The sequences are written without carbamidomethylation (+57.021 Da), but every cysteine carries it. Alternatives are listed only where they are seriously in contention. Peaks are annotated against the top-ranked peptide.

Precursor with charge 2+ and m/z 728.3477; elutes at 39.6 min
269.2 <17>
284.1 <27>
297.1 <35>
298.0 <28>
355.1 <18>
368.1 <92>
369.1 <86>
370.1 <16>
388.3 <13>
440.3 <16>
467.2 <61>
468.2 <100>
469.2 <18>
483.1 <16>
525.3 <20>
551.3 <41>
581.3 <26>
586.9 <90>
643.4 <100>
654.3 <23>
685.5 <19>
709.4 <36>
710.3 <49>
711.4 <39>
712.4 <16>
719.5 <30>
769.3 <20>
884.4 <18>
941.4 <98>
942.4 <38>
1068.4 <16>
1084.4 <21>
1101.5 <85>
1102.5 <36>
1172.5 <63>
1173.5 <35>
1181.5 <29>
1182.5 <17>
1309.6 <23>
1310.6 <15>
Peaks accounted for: y3+ = 388.3, y4+ = 525.3, y5+ = 654.3, y6+ = 769.3, y7+ = 884.4, y8+ = 941.4, y9+ = 1101.5, y9++ = 551.3, y10+ = 1172.5, y10++ = 586.9, y11++ = 643.4, b3+ = 284.1, b4+ = 355.1, b10+ = 1068.4, b11+ = 1181.5, b12+ = 1309.6, y9-NH3+ = 1084.4, prec-H2O++ = 719.5, y8+ isotope = 942.4, y9+ isotope = 1102.5, y10+ isotope = 1173.5, b11+ isotope = 1182.5, b12+ isotope = 1310.6
Peptide: GIIACGDDEHLQK (confidence 99%)
Modified residues: only the fixed ones
Precursor mass error: -1.1 ppm
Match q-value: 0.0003
Source protein: UDP-N-acetylmuramate--L-alanine ligase (murC, A0A7V9Z4F2)
Neutral mass: 1454.681 Da
Residues whose order the peaks leave open: G1-I2

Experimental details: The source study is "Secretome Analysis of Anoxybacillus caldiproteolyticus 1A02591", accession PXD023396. Species of origin: Thermaerobacillus caldiproteolyticus. Sample conditions: strain: 1A02591; material: culture supernatant (secretome); medium: casein medium (0.3% casein, 0.2% yeast extract, artificial seawater, pH 7.5); time: 12 h growth at 55°C; extract: TCA/acetone precipitated proteins, trypsin digest; genome: JAEILW000000000. The peptides come from proteins digested with trypsin. Fragmentation: CID; instrument: LTQ Orbitrap Elite. Expect fragment mass errors of up to 0.5 m/z.